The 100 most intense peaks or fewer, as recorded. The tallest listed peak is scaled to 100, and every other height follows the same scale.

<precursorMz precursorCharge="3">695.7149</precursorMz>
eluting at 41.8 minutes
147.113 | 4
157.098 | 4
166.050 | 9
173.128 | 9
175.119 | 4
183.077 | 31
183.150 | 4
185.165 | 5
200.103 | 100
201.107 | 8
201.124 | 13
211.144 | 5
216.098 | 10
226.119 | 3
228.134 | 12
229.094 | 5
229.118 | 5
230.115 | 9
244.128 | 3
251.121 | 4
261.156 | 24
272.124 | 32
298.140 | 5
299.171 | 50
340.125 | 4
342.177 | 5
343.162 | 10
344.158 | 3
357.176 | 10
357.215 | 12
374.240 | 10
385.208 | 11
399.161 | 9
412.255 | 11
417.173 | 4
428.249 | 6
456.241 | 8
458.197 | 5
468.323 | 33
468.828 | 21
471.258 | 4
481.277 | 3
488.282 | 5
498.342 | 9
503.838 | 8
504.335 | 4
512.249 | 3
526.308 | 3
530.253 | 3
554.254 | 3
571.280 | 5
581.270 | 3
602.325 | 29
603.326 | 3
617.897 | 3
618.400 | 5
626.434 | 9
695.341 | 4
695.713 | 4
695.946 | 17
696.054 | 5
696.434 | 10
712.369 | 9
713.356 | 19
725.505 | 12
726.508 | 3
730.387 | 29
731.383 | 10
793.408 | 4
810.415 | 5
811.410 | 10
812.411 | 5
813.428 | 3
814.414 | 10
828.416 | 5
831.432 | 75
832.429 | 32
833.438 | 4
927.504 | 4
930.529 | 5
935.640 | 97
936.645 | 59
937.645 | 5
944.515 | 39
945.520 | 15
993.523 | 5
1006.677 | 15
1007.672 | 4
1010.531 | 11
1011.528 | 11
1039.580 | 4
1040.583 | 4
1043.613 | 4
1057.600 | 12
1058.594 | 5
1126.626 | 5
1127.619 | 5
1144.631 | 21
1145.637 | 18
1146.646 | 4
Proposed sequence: AQVINTNSLSLLTQNNLNK (secure)
Mods: none
Chemical formula: C88H153N27O31
Bonds covered: 14 of 18
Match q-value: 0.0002
Measured neutral mass: 2084.123 Da
Assigned peaks: y(1) (147.113), internal-SL-CO (173.128), b(2)-NH3 (183.077), b(2) (200.103), b(2) iso1 (201.107), internal-SL (201.124), internal-NT (216.098), internal-QV (228.134), internal-NN (229.094), internal-TQ (230.115), y(2)-NH3 (244.128), y(2) (261.156), b(3) (299.171), internal-NNL (342.177), internal-TQN (344.158), y(3)-NH3 (357.215), y(3) (374.240), b(4) (412.255), internal-NTNS (417.173), internal-VINT (428.249), internal-TQNN (458.197), y(4)-NH3 (471.258), y(4) (488.282), y(5) (602.325), y(5) iso1 (603.326), parent^3 (695.713), parent^3 iso1 (696.054), y(6)-NH3 (713.356), y(6) (730.387), b(8)-H2O (810.415), y(7)-H2O (813.428), b(8) (828.416), y(7) (831.432), y(7) iso1 (832.429), y(7) iso2 (833.438), y(8) (944.515), y(8) iso1 (945.520), b(10)-H2O (1010.531), b(10)-H2O iso1 (1011.528), y(9)-H2O (1039.580), y(9)-NH3 (1040.583), y(9) (1057.600), y(9) iso1 (1058.594), y(10)-H2O (1126.626), y(10) (1144.631), y(10) iso1 (1145.637), y(10) iso2 (1146.646)

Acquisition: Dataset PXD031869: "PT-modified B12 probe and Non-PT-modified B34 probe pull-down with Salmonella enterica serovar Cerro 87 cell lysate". Material from Salmonella enterica subsp. enterica serovar Cerro was analysed. Sample details: strain: Cerro 87; material: cell lysate pull-down; medium: LB; treatment: PT-modified DNA probe B12 pull-down. The enzyme used for digestion was trypsin. Data acquired on Q Exactive.